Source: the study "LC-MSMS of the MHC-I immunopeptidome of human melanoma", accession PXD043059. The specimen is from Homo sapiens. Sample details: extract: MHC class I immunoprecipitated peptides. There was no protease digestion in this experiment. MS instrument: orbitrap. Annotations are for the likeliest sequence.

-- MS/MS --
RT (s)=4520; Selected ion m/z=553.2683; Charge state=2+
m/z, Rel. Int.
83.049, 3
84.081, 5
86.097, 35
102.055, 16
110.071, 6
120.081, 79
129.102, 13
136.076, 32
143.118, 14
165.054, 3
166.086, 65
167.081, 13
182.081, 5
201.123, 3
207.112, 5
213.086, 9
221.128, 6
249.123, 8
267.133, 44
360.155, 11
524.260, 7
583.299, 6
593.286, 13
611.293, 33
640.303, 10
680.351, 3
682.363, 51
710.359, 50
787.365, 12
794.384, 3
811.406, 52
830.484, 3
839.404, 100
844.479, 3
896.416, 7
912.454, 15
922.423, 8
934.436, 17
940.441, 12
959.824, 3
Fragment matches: imm(E) at 102.055; imm(F) at 120.081; imm(Y) at 136.076; y1 at 166.086; y2-H2O at 249.123; y2 at 267.133; b4 at 524.260; a5 at 583.299; b5-H2O at 593.286; b5 at 611.293; a6 at 682.363; b6 at 710.359; a7 at 811.406; b7 at 839.404; a8 at 912.454; b8 at 940.441
Call: RGFYSVETF
P(correct): 0.99
Mass error: -1.8 ppm | Matched intensity: 74% | Bonds covered: 5 of 8 | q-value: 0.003 | Protein: Serine/threonine-protein phosphatase 4 catalytic subunit (PPP4C, P60510) | Position in protein: 86-94 | Order not fixed by the main ion series: R1-Y4